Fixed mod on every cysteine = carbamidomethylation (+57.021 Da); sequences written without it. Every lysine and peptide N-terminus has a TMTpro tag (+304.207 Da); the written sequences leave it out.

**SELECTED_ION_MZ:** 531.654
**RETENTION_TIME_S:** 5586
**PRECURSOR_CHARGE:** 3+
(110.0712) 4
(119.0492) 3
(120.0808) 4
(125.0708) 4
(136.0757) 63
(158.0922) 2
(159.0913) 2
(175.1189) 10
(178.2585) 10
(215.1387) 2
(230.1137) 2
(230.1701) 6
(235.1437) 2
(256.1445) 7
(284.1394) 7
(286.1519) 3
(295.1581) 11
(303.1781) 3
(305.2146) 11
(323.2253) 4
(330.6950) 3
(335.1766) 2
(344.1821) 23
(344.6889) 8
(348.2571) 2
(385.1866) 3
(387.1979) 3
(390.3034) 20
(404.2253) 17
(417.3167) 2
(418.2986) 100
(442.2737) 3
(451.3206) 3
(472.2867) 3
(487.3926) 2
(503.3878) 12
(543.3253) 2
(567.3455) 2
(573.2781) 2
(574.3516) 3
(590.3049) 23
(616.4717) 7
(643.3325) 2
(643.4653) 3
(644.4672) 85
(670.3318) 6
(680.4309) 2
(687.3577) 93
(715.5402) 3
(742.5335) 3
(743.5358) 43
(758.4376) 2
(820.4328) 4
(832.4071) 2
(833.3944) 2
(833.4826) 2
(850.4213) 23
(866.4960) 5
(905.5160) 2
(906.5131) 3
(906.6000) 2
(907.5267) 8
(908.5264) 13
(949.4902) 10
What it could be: {"LLIVYPWTQR": 0.99}
Modifications: only the fixed ones; Monoisotopic mass: 1591.9411 Da; Share of listed intensity explained: 82%; Bonds covered: 8 of 9; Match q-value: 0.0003; Neutral mass: 1591.940 Da; Order taken from the database: none
Annotated peaks: 175.12: y1, 303.18: y2, 404.23: y3, 590.30: y4, 687.36: y5, 344.18: y5(2+), 850.42: y6, 949.49: y7, 418.30: b1, 644.47: b3, 743.54: b4, 906.60: b5, 158.09: y1-17, 286.15: y2-17, 387.20: y3-17, 573.28: y4-17, 670.33: y5-17, 335.18: y5-18(2+), 832.41: y6-18, 833.39: y6-17, 390.30: a1, 503.39: a2, 616.47: a3, 715.54: a4, 230.11: int. TQ, 256.14: int. PW-28, 284.14: int. PW, 385.19: int. PWT, 136.08: imm Y, 159.09: imm W, 305.21: cleaved tag

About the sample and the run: Sample from Mus musculus. Experimental condition: material: heart. The enzyme used for digestion was trypsin. For these measurements the instrument was Orbitrap Fusion Lumos and fragmentation was done by HCD.